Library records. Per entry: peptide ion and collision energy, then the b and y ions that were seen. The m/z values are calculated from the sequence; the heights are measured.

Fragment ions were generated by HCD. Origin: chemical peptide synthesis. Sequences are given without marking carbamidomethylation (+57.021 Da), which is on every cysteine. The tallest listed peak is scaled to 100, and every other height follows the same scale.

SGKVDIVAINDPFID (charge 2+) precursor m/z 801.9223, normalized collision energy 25
134.045 [1] (y1)
247.129 [56] (y2)
273.156 [9] (b3)
372.224 [14] (b4)
394.197 [4] (y3)
442.266 [3] (b9++)
487.251 [16] (b5)
491.250 [100] (y4)
556.801 [13] (b11++)
600.335 [59] (b6)
605.327 [29] (b12++)
606.277 [23] (y5)
678.862 [37] (b13++)
699.404 [89] (b7)
720.320 [34] (y6)
735.404 [19] (b14++)
770.441 [52] (b8)
833.404 [20] (y7)
883.525 [61] (b9)
904.441 [37] (y8)
997.568 [17] (b10)
1003.509 [14] (y9)
1112.595 [60] (b11)
1116.594 [2] (y10)
1209.647 [3] (b12)
1356.716 [50] (b13)

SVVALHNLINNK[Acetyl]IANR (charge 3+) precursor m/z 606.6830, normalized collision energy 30
175.119 [19] (y1)
187.108 [49] (b2)
286.176 [12] (b3)
289.162 [15] (y2)
322.198 [7] (y5++)
357.213 [4] (b4)
360.199 [76] (y3)
361.203 [11] (b7++)
379.219 [6] (y6++)
417.745 [3] (b8++)
436.241 [7] (y7++)
473.283 [93] (y4)
474.287 [23] (b9++)
549.325 [3] (y9++)
607.356 [100] (b6)
643.389 [29] (y5)
673.383 [28] (b12++)
674.876 [14] (y11++)
721.399 [18] (b7)
731.418 [6] (y12++)
757.432 [28] (y6)
766.936 [16] (y13++)
816.471 [37] (y14++)
834.483 [43] (b8)
871.474 [61] (y7)
947.567 [18] (b9)
984.559 [11] (y8)
1061.610 [8] (b10)
1097.643 [2] (y9)
1175.653 [10] (b11)
1211.686 [4] (y10)

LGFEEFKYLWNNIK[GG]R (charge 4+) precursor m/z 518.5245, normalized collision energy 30
171.113 [15] (b2)
175.119 [13] (y1)
265.674 [4] (y3++)
318.181 [5] (b3)
322.696 [5] (y4++)
379.717 [3] (y5++)
417.257 [100] (y2)
447.224 [5] (b4)
472.757 [5] (y6++)
507.750 [2] (b8++)
529.299 [1] (y7++)
530.341 [33] (y3)
564.292 [3] (b9++)
576.266 [6] (b5)
610.830 [2] (y8++)
634.328 [9] (y13+++)
644.384 [34] (y4)
653.336 [10] (y14+++)
657.332 [4] (b10++)
674.878 [6] (y9++)
714.353 [8] (b11++)
723.335 [5] (b6)
748.412 [14] (y10++)
758.427 [32] (y5)
771.375 [4] (b12++)
812.933 [23] (y11++)
851.430 [6] (b7)
877.455 [33] (y12++)
944.506 [10] (y6)
1014.493 [24] (b8)
1057.590 [4] (y7)
1127.577 [13] (b9)
1220.653 [4] (y8)
1313.656 [2] (b10)

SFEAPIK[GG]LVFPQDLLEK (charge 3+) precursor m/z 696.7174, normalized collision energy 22
147.113 [2] (y1)
235.108 [36] (b2)
276.155 [2] (y2)
364.150 [29] (b3)
421.735 [32] (y7++)
435.187 [26] (b4)
444.235 [3] (b7++)
495.269 [31] (y8++)
500.777 [15] (b8++)
502.324 [1] (y4)
550.311 [22] (b9++)
601.345 [3] (y10++)
623.845 [11] (b10++)
645.324 [4] (b6)
722.414 [6] (y11++)
745.409 [3] (y6)
778.956 [2] (y12++)
827.482 [100] (y13++)
842.462 [86] (y7)
863.001 [40] (y14++)
887.462 [5] (b7)
927.522 [70] (y15++)
989.530 [58] (y8)
1000.546 [21] (b8)
1088.599 [10] (y9)
1099.615 [20] (b9)
1201.683 [4] (y10)
1246.683 [9] (b10)

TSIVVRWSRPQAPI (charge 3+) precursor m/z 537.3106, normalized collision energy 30
132.102 [3] (y1)
189.087 [17] (b2)
229.155 [21] (y2)
300.192 [2] (y3)
302.171 [1] (b3)
525.303 [2] (y5)
605.346 [14] (y10++)
654.880 [65] (y11++)
655.870 [17] (b11++)
691.389 [33] (b12++)
711.422 [100] (y12++)
754.938 [45] (y13++)
954.516 [2] (y8)